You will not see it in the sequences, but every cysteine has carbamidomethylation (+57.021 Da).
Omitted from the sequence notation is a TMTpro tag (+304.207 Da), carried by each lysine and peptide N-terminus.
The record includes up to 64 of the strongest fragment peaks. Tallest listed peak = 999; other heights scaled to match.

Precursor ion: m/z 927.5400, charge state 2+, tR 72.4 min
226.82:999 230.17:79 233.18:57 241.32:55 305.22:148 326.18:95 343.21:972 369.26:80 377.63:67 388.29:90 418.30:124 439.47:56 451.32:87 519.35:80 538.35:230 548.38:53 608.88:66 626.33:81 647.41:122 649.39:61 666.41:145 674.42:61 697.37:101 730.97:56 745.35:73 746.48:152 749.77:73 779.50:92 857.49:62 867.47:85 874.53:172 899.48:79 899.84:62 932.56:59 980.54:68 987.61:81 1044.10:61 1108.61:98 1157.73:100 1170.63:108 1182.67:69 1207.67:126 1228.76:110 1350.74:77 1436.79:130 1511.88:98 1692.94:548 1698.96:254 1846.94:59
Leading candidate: LTQVQLGLAPADPAR
Match confidence: almost certain
Modified residues: only the fixed ones
Elemental formula: C76[13C]7H141N21[15N]2O24
Precursor mass error: -2.2 ppm
Matched intensity: 42%
Cleavages seen: 9 of 14
From protein: Adventurous gliding motility protein U (Bd2374, Q6MKL4)
Residues: 34-48
Protein's organism: Bdellovibrio bacteriovorus
Peak labels: 343.21 y3; 874.53 b5; 746.48 b4; 305.22 intact tag; 1436.79 y14; 1207.67 y12; 418.30 b1; 647.41 b3; 1228.76 b9; 697.37 y7; 1157.73 b8; 1108.61 y11; 1511.88 b12; 326.18 y3-NH3; 867.47 y9; 626.33 y6; 987.61 b6; 519.35 b2

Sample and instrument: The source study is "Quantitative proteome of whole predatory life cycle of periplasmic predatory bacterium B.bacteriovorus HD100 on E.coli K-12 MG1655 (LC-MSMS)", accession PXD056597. The origin of the sample is Bdellovibrio bacteriovorus HD100. The proteins were cleaved with trypsin. Mass spectrometer: Orbitrap Fusion Lumos.